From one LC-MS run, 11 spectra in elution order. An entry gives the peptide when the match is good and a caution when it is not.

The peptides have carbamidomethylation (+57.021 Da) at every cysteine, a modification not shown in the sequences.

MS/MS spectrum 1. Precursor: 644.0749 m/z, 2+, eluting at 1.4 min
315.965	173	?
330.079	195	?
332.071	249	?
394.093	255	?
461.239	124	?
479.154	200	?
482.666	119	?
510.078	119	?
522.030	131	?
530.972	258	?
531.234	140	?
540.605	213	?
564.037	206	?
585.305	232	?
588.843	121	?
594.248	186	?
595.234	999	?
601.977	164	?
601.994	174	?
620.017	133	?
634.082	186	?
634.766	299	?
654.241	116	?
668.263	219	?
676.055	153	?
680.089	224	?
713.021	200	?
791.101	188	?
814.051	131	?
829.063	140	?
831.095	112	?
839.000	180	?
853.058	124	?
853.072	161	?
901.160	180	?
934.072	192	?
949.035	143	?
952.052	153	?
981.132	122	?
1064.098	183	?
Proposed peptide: no reliable match

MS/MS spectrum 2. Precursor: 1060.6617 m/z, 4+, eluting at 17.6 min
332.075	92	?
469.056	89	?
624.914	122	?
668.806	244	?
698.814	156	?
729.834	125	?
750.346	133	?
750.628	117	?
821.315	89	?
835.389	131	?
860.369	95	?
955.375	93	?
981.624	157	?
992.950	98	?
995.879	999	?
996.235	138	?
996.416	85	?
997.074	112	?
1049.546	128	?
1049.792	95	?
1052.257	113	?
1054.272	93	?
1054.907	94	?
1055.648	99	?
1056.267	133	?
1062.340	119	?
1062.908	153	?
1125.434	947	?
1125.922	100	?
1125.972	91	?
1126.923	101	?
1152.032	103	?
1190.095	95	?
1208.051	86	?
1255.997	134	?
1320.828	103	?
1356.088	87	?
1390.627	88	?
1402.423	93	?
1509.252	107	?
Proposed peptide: not identified

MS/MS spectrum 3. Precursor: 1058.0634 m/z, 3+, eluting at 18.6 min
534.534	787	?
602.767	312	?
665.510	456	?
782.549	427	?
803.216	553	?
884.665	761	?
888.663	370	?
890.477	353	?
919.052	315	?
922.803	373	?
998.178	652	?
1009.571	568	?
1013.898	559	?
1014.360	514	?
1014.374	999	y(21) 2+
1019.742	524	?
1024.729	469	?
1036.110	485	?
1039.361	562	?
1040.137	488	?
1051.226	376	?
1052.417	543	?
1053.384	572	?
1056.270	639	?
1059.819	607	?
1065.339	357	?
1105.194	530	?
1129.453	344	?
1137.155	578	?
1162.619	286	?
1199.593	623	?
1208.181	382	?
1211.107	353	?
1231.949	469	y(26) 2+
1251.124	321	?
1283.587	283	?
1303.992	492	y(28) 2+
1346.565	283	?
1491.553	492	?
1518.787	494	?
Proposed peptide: SGGNSYGSGGASYNPGSHGGY(ph)GGGSGGGSSY(ph)QGK
Confidence in the match: 0.20
Could also be: SGGNSYGSGGASY(ph)NPGSHGGY(ph)GGGSGGGSSYQGK, 0.10; SGGNSYGSGGASY(ph)NPGSHGGYGGGSGGGSSY(ph)QGK, 0.05
The fragments leave the site open.

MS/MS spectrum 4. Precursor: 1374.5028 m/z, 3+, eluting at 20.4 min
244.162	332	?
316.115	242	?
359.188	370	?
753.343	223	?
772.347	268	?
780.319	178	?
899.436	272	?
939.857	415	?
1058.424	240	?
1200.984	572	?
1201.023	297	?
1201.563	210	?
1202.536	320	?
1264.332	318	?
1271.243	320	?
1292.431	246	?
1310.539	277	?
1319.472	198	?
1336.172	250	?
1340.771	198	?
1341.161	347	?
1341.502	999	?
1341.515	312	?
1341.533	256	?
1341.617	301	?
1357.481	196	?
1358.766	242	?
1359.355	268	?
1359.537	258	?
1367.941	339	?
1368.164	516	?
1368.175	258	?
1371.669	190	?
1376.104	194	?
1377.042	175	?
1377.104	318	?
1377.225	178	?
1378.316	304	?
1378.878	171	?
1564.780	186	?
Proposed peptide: not identified

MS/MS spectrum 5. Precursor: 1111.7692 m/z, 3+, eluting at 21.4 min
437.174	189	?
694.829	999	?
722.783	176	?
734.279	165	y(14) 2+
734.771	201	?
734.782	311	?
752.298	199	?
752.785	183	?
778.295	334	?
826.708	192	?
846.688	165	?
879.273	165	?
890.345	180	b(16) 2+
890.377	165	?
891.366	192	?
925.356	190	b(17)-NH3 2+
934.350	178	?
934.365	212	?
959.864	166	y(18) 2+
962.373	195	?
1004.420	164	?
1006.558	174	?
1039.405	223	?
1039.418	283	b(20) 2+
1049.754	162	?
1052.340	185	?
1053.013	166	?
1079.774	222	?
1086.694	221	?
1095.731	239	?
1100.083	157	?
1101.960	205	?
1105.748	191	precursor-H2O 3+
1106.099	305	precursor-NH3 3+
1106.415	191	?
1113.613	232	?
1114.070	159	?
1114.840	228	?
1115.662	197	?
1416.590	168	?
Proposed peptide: GYNHGQGSYSYSNSYNSPGGGGGSDYNYES(ph)K
Confidence in the match: 0.15
Could also be: GYNHGQGSYSYSNSYNSPGGGGGSDY(ph)NYESK, 0.15; GYNHGQGSYSYSNSYNSPGGGGGS(ph)DYNYESK, 0.15; GYNHGQGSYSYSNSYNSPGGGGGSDYNY(ph)ESK, 0.10
The fragments leave the site open.

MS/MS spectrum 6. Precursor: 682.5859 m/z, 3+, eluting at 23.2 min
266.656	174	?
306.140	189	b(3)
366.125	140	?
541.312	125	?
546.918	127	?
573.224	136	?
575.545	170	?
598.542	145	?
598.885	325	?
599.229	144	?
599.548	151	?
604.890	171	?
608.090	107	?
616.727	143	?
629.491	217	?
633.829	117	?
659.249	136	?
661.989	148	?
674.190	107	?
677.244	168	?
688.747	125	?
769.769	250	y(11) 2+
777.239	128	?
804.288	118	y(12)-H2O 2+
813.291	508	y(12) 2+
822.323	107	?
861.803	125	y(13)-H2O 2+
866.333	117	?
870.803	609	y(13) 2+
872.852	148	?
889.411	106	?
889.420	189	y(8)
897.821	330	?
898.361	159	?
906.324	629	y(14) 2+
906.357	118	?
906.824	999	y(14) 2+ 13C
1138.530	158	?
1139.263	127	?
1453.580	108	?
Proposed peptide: AYADSY(ph)YY(ph)EDGGMKPR
Confidence in the match: 0.35
Could also be: AYADSY(ph)Y(ph)YEDGGMKPR, 0.35; AYADSYY(ph)Y(ph)EDGGMKPR, 0.20
The fragments leave the site open.
Taxon: Homo sapiens

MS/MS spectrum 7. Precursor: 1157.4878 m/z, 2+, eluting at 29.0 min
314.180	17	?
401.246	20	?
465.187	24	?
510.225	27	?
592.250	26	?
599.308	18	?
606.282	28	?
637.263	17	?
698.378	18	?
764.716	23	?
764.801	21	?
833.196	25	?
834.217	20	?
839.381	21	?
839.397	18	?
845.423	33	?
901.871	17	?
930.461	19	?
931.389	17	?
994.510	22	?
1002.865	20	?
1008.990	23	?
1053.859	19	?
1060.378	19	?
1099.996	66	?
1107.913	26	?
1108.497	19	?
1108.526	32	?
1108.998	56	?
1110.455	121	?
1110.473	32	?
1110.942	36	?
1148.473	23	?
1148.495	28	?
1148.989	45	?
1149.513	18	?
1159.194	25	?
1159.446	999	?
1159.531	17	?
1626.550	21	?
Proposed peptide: no reliable match

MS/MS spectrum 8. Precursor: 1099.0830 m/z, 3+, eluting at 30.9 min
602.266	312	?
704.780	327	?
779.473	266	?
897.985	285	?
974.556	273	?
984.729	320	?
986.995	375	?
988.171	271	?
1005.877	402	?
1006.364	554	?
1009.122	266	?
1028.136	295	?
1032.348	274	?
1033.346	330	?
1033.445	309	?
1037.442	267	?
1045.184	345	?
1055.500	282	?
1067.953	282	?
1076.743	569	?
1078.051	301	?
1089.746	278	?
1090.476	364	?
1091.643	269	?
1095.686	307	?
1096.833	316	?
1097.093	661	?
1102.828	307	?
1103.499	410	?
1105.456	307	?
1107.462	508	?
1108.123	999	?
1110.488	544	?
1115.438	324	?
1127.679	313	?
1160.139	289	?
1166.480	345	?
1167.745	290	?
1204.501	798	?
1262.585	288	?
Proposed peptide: none found

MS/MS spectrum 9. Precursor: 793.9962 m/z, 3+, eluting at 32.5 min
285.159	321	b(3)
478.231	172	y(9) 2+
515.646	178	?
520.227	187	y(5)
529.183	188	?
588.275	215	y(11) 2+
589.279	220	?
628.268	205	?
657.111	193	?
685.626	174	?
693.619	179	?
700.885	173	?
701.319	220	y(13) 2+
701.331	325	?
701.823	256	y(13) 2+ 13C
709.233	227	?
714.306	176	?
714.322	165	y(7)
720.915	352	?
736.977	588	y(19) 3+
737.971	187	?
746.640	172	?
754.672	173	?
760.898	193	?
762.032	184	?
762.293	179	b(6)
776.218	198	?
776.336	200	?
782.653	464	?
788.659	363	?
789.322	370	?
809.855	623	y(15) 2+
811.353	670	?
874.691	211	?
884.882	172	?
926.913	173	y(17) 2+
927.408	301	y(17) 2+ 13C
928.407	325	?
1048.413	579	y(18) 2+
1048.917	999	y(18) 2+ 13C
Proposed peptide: GNLY(ph)SFGCPEYGQLGHNSDGK
Confidence in the match: 0.90
PTMs: phosphorylation on Y4 | Bonds covered: 9 of 20 | Taxon: Homo sapiens | Order not fixed by the main ion series: G1-N2, S5-F6, G7-C8, P9-E10, Y11-G12, Q13-L14, G15-H16, N17-K21

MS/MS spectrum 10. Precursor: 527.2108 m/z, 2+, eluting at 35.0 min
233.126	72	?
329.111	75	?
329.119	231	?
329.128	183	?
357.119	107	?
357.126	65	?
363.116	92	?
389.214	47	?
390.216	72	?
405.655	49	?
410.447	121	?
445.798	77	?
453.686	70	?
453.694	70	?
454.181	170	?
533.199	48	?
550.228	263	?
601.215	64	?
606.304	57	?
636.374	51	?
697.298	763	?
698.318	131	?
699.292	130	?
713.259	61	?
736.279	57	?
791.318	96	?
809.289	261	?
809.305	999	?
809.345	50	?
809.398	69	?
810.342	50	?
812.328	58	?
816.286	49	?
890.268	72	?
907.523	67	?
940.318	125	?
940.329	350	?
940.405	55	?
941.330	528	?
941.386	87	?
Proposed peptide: no confident match

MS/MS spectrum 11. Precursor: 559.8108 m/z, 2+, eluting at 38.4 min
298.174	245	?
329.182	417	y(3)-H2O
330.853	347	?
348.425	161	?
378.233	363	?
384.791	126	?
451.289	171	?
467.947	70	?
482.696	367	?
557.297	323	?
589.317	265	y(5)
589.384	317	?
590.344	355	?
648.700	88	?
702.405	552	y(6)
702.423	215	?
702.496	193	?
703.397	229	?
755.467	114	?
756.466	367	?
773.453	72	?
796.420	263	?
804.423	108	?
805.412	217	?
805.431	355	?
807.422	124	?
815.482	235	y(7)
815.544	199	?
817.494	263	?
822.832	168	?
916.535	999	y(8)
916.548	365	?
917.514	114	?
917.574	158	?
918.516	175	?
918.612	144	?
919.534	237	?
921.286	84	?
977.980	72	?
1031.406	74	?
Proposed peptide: AMTILLEEAK
Confidence in the match: 0.90
PTMs: none | Bonds covered: 4 of 9 | Taxon: Homo sapiens | Order not fixed by the main ion series: A1-M2, L6-K10

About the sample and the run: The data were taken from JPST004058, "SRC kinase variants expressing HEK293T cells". Sample from Homo sapiens. Sample details: strain: HEK293T; material: cell lysate; extract: TiO2 phosphopeptide enrichment. Proteolysis was carried out with trypsin.